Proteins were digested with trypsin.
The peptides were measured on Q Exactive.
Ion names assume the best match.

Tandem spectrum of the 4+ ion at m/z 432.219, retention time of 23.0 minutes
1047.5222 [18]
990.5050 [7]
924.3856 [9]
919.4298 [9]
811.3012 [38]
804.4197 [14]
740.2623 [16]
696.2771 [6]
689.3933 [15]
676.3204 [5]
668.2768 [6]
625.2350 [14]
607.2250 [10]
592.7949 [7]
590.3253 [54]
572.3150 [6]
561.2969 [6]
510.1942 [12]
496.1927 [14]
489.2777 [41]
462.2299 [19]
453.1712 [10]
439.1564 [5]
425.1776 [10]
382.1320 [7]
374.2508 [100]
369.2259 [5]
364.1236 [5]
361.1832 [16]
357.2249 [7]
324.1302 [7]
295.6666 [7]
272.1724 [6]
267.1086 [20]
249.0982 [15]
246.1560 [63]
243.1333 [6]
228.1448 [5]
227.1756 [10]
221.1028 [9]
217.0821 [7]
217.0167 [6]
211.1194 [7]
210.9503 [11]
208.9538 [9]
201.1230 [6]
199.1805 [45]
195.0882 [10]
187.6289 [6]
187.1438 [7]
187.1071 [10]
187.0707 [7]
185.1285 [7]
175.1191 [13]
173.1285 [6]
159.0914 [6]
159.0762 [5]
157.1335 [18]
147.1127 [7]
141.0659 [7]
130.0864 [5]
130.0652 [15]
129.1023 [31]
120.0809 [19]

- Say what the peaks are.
  147.11 (y_1 +K); 374.25 (y_3 +AR); 187.63 (y_3++); 489.28 (y_4 +D); 590.33 (y_5 +T); 295.67 (y_5++); 689.39 (y_6 +V); 804.42 (y_7 +D); 990.51 (y_8 +W); 1047.52 (y_9 +G); 592.79 (y_10++ +H); 227.18 (b_2 +IL); 129.10 (y_1-H2O); 130.09 (y_1-NH3); 357.22 (y_3-NH3); 572.32 (y_5-H2O); 199.18 (a_2); 324.13 (int EHG); 439.16 (int DEHG); 453.17 (int ADEH); 496.19 (int HGWD); 159.09 (imm. W)

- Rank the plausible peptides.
  ILADEHGWDVTDARK
Probability correct: 99%

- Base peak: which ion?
  The peak at m/z 374.2508 is y_3: the last 3 residues (ARK), charge 1+.

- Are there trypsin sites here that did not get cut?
  1: after R14.

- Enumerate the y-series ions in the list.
  y1, y3, y4, y5, y6, y7, y8, y9 and y10.